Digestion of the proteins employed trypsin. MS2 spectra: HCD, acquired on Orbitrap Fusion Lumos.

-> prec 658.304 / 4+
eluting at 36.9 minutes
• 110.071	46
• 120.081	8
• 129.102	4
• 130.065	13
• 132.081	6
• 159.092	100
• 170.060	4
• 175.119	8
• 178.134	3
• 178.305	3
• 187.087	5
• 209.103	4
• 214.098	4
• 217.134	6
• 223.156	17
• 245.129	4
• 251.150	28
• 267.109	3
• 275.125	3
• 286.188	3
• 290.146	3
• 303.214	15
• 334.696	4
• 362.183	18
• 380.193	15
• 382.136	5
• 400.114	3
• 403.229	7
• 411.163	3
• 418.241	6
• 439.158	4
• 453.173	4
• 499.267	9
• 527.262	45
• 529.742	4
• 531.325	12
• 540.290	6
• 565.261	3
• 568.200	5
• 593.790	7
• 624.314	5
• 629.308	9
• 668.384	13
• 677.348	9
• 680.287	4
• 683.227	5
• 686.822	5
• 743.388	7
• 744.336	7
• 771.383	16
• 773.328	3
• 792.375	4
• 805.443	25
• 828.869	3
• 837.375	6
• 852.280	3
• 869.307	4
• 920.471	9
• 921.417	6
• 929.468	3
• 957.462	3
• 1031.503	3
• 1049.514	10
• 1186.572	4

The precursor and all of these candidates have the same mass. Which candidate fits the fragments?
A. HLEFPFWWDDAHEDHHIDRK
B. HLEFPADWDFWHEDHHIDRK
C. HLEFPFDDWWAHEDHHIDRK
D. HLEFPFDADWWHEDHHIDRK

Answer: A
Matched b and y ions: 21 for A, 16 for B, 17 for C and 19 for D.

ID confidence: 99%
Peak assignments: 110.071 is immonium H | 120.081 is immonium F | 129.102 is y1-H2O+ | 159.092 is immonium W | 209.103 is int. AH | 217.134 is int. FP-CO | 223.156 is a2+ | 245.129 is int. FP | 251.150 is b2+ | 267.109 is int. HE | 275.125 is int. HH | 286.188 is y2-NH3+ | 303.214 is y2+ | 334.696 is y5++ | 362.183 is b3-H2O+ | 380.193 is b3+ | 382.136 is int. HED | 403.229 is y6++ | 418.241 is y3+ | 439.158 is int. DDAH | 453.173 is int. DAHE | 499.267 is a4+ | 527.262 is b4+ | 531.325 is y4+ | 593.790 is y9++ | 624.314 is b5+ | 629.308 is y10++ | 668.384 is y5+ | 686.822 is y11++ | 743.388 is a6+ | 744.336 is y12++ | 771.383 is b6+ | 805.443 is y6+ | 828.869 is y13-NH3++ | 837.375 is y13++ | 920.471 is y7+ | 921.417 is y14-H2O++ | 929.468 is a7+ | 957.462 is b7+ | 1031.503 is y8-H2O+ | 1049.514 is y8+ | 1186.572 is y9+